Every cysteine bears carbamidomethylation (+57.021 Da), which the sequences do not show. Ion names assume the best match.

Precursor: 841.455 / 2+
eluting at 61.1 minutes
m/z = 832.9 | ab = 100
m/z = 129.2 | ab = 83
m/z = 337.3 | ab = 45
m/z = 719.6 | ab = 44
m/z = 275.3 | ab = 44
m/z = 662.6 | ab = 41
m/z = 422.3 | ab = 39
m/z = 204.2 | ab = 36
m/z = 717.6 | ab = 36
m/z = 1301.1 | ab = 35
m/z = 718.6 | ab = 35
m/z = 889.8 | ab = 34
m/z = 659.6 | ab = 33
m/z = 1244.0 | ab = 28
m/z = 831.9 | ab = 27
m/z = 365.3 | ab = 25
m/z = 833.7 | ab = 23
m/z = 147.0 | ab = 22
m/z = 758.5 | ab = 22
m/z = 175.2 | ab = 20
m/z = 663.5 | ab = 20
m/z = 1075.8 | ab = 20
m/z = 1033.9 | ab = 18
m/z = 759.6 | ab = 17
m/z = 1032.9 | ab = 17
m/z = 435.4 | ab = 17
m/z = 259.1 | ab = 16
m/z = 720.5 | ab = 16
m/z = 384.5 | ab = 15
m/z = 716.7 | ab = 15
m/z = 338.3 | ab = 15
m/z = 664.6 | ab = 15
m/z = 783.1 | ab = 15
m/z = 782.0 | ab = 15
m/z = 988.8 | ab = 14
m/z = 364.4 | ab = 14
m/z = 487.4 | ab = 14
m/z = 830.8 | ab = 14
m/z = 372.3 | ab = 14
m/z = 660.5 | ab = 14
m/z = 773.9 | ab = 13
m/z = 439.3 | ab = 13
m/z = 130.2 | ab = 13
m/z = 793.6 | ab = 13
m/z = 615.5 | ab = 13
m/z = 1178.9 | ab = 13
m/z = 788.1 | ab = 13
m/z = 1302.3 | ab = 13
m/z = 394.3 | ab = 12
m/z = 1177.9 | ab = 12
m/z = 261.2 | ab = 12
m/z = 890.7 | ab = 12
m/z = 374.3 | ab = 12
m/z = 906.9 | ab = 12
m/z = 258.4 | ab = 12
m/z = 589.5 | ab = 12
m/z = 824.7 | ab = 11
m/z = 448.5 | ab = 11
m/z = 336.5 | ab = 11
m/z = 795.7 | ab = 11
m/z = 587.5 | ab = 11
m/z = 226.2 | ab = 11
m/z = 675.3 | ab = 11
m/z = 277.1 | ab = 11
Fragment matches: 204.2 = y(2) +GK; 275.3 = y(3) +A; 374.3 = y(4) +V; 487.4 = y(5) +L; 659.6 = y(7) +GN(+0.98); 758.5 = y(8) +V; 889.8 = y(9) +M; 988.8 = y(10) +V; 1075.8 = y(11) +S; 1244.0 = y(13) +PA; 1301.1 = y(14) +G; 226.2 = b(2) +QP; 439.3 = b(5) +GVG; 793.6 = b(9); 258.4 = y(3)-NH3; 364.4 = b(4)-H2O; 365.3 = b(4)-NH3; 589.5 = b(7)-H2O; 1177.9 = b(13)-H2O; 1178.9 = b(13)-NH3; 832.9 = precursor-H2O^2; 660.5 = y(7)+i; 890.7 = y(9)+i; 1302.3 = y(14)+i
Peptide candidates:
- QPGVGPASVMVGN(+0.98)LVAGK: high
Modifications: deamidation on N13
Elemental formula: C73H124N20O23S
Theoretical neutral mass: 1680.8869 Da
Matched intensity: 40%
Cleavages seen: 12 of 17
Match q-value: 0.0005
From protein: Disco-interacting protein 2-like B (DIP2B, A0A0B8RTS1)
Location: 949-966
Taxon: Sus scrofa
Measured neutral mass: 1680.895 Da

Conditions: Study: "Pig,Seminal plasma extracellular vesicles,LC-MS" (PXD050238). Sample source (organism): Sus scrofa domesticus. The protein sample was treated with trypsin for digestion. Instrument: Orbitrap Fusion; fragmentation: HCD. Expect fragment mass errors of up to 0.5 m/z.